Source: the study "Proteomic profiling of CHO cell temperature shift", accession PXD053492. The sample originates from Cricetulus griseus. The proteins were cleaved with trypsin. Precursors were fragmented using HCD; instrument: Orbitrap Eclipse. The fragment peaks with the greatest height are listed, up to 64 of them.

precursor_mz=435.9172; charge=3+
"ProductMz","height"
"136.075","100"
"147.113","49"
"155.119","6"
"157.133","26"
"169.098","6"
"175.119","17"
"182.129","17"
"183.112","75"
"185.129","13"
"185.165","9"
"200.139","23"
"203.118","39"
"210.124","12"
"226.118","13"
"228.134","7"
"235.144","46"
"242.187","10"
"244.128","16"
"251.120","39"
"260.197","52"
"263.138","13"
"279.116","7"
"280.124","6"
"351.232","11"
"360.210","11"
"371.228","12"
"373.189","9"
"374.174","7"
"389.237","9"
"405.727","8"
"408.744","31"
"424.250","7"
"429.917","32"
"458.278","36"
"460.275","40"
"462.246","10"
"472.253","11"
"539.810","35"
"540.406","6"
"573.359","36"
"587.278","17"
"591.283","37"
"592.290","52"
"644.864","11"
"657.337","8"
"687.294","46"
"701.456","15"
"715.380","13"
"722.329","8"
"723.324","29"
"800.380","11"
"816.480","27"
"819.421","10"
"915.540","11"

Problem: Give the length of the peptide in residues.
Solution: Its length is 11 residues.

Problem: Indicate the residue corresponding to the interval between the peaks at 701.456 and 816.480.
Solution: They sit 115.024 apart, and that matches aspartate (D) (residue mass 115.027).

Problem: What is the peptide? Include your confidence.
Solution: QVYVDKLAELK
Match probability: 99%
Other candidates: n/a

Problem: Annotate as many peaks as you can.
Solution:
mz,ion
136.075,immonium Y
147.113,y1
157.133,int(LA-CO)
185.129,int(LA)
200.139,a2
210.124,b2-H2O
228.134,b2
235.144,int(VY-CO)
242.187,y2-H2O
244.128,int(DK)
260.197,y2
263.138,int(VY)
351.232,y6^2
360.210,y9^3
371.228,y3-H2O
373.189,b3-H2O
374.174,b3-NH3
389.237,y3
408.744,y7^2
429.917,precursor-H2O^3
458.278,y8^2
460.275,y4
472.253,b4-H2O
539.810,y9^2
573.359,y5
587.278,b5-H2O
701.456,y6
715.380,b6-H2O
816.480,y7